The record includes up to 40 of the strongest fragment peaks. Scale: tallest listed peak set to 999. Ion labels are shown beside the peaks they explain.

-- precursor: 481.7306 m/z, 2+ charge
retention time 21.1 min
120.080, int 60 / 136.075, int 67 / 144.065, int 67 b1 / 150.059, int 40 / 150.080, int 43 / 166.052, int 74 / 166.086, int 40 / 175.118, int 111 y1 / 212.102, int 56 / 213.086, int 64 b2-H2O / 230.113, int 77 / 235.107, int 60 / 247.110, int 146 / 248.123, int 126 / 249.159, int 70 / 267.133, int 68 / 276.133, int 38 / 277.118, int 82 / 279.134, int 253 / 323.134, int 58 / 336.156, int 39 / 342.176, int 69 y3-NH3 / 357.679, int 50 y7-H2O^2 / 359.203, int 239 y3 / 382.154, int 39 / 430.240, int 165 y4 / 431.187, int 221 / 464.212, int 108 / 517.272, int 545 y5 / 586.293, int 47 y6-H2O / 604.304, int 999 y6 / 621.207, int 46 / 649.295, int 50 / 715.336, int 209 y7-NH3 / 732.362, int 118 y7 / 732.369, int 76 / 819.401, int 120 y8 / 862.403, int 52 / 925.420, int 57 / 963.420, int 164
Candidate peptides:
1) (ac)-TSQSSAPSR | 99%
PTMs: acetylation on the N-terminus; Error: +0.2 ppm; Cleavages seen: 7 of 8; From protein: MFS transporter (APY09_08535, A0A0V8RRJ6)

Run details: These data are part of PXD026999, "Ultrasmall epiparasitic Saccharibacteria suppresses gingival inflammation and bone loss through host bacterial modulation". Material from Schaalia odontolytica was analysed. The sample: material: cell wall; medium: brain heart infusion (BHI) broth; time: 24 h growth; extract: mutanolysin-released cell wall proteins. Proteins were cut into peptides with trypsin. Mass spectrometer used: Orbitrap Fusion.